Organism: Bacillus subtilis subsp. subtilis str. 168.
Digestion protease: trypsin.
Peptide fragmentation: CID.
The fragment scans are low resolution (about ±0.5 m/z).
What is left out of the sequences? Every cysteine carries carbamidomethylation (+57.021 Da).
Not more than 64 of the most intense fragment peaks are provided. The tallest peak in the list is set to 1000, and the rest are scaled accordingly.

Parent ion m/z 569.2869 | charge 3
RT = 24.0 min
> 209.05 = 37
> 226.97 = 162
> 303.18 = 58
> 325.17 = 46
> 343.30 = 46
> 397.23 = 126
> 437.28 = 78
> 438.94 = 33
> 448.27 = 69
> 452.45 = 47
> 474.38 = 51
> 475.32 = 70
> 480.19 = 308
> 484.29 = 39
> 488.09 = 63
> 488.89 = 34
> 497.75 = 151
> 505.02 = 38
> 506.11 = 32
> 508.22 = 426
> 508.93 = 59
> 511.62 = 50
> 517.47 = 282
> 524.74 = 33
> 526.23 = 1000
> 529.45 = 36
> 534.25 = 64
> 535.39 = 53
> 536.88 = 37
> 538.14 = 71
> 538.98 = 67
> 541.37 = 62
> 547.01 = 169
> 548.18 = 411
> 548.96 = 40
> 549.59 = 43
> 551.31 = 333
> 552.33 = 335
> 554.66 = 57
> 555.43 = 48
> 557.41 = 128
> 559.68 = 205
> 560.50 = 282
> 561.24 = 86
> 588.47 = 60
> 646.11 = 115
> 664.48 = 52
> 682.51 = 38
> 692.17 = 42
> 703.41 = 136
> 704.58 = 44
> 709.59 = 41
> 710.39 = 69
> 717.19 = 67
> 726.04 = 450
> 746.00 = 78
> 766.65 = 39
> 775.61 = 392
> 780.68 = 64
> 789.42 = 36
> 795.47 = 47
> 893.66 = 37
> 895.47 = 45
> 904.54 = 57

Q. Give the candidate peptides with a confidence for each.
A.
1. GVVCDRCGVEVTRAK, firm, 99%

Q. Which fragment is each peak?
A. y4 = 475.32, y13+++ = 517.47, y5-NH3 = 557.41, y10++ = 588.47, y11++ = 646.11, y6 = 703.41, y6 13C = 704.58, y12++ = 726.04, y13++ = 775.61

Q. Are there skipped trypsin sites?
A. Uncut after R6 and R13; total 2.